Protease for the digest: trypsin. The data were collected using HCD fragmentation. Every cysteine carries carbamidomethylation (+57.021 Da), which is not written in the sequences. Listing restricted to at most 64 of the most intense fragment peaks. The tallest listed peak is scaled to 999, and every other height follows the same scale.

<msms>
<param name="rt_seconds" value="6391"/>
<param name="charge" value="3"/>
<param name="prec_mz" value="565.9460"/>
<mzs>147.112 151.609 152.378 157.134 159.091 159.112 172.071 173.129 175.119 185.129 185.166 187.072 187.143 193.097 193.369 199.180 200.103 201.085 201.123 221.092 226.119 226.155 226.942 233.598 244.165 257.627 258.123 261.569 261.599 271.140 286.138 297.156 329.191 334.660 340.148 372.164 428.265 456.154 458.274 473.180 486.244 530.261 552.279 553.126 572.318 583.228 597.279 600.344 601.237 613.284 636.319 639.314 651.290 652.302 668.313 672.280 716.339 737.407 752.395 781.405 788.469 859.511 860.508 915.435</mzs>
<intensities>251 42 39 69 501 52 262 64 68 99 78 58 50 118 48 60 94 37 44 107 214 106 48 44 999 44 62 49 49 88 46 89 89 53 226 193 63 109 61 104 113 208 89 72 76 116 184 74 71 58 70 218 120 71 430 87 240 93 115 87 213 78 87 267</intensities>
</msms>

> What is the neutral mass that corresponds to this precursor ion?
The expression (m/z − 1.00728) × 3 evaluates to 1694.816 Da.

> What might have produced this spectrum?
WANPQALAQWNGDPK (prob. 0.99)

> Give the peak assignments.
{"y1": 147.112, "internal AL-CO": 157.134, "W immonium": 159.091, "internal NG": 172.071, "internal AL": 185.129, "internal QA": 200.103, "internal PQ": 226.119, "y2-H2O": 226.155, "y2": 244.165, "b2": 258.123, "internal PQA": 297.156, "b3": 372.164, "internal WNGD": 473.180, "y5": 530.261, "b5": 597.279, "b6-NH3": 651.290, "b6": 668.313, "y6": 716.339, "b7": 781.405, "y8": 915.435}

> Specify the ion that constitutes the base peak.
The ion y2 accounts for m/z 244.165: the last 2 residues (PK), charge 1+.

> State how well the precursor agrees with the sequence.
Calculated m/z 565.9461 implies an error of -0.2 ppm.

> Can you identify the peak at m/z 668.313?
The peak at m/z 668.313 is assigned to b6, which represents the first 6 residues (WANPQA), charge 1+.

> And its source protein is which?
AMP-ligase (B9G79_03625, A0A1Z3N5G0, Bdellovibrio bacteriovorus), residues 269 to 283.